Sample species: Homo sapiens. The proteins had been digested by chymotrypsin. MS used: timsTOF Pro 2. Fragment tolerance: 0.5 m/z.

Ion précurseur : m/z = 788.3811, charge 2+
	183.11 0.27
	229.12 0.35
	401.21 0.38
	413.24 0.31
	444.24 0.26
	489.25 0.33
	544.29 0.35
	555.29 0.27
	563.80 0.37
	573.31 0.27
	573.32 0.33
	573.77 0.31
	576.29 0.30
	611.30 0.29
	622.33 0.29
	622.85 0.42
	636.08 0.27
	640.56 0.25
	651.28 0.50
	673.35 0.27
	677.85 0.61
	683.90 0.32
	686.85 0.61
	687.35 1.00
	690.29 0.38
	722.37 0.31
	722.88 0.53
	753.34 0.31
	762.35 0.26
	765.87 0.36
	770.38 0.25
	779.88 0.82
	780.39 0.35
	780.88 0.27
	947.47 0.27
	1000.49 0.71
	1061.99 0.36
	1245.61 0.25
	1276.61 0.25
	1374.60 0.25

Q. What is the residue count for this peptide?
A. Its length is 16 residues.

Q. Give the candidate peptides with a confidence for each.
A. NNALESKTAASGVEAN, high

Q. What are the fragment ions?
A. 1000.49 [b10+] | 686.85 [b14++] | 229.12 [b2+] | 544.29 [b11++] | 489.25 [y5+] | 722.37 [b15++ or y15-H2O++] | 413.24 [b4+] | 576.29 [y6+] | 611.30 [b6-H2O+] | 622.33 [b13++] | 947.47 [y10+] | 1276.61 [y13+]

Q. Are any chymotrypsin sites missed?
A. 1, namely after L4.

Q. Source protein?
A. PDZ and LIM domain protein 1 (PDLIM1, O00151), residues 160 to 175.

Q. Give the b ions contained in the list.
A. b2, b4, b10, b11, b13 and b14.